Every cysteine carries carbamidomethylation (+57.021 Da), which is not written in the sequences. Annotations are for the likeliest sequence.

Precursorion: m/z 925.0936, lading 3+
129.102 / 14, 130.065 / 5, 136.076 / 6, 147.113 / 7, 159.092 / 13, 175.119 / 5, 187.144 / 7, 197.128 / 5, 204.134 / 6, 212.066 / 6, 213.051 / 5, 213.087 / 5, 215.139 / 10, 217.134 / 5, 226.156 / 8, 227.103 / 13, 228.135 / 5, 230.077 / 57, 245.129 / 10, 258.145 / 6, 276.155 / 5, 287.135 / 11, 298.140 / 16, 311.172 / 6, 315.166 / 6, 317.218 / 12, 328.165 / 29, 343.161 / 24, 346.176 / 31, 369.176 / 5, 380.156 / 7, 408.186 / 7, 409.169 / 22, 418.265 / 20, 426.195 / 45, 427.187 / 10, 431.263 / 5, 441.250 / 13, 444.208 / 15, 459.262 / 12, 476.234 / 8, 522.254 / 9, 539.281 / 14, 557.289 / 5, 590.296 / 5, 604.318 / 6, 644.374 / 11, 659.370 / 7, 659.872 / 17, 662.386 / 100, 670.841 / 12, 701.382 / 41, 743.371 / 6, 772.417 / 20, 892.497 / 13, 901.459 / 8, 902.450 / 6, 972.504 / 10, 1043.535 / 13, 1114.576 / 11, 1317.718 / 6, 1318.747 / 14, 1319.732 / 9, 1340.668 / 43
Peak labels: 147.113: y(1) +K | 276.155: y(2) +E | 476.234: y(4) +AE | 701.382: y(6) +PK | 772.417: y(7) +A | 901.459: y(8) +E | 972.504: y(9) +A | 1043.535: y(10) +A | 1114.576: y(11) +A | 1340.668: y(13) +PE | 670.841: y(13)^2 | 230.077: b(2) +DN | 343.161: b(3) +L | 444.208: b(4) +T | 557.289: b(5) +L | 743.371: b(6) +W | 129.102: y(1)-18 | 258.145: y(2)-18 | 212.066: b(2)-18 | 213.051: b(2)-17 | 426.195: b(4)-18 | 539.281: b(5)-18 | 315.166: a(3) | 187.144: internal LT-28 | 197.128: internal LT-18 | 215.139: internal LT | 226.156: internal PK | 227.103: internal EP | 228.135: internal NL | 298.140: internal PEA | 369.176: internal PEAA | 159.092: Imm-W
Peptide call: DNLTLWTSSDNGEPEAAAEAPKAEEK
Posterior probability: 0.99
Also possible: none
Formula: C117H181N31O47
Calculated mass: 2772.2726 Da
Precursor mass error: -4.9 ppm
Matched intensity: 52%
Backbone bonds with an ion: 15 of 25
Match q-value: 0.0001
Protein: DNA damage checkpoint protein rad24 (nfh-1, V5IRL8)
Measured neutral mass: 2772.259 Da

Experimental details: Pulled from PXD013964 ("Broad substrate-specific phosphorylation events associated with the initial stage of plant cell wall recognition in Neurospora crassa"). Taxonomy: Neurospora crassa. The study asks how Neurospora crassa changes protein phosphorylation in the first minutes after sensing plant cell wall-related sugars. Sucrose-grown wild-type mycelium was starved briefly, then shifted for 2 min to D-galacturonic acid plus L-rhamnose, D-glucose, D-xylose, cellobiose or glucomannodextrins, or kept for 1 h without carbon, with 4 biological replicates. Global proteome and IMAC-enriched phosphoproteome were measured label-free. Sample details: strain: FGSC 2489; genotype: wild type; medium: Vogel's salts, pre-grown on 2% sucrose; treatment: glucomannodextrins; dose: 2 mM; time: 2 minute. The digesting enzyme was trypsin. Spectra were acquired on Q Exactive.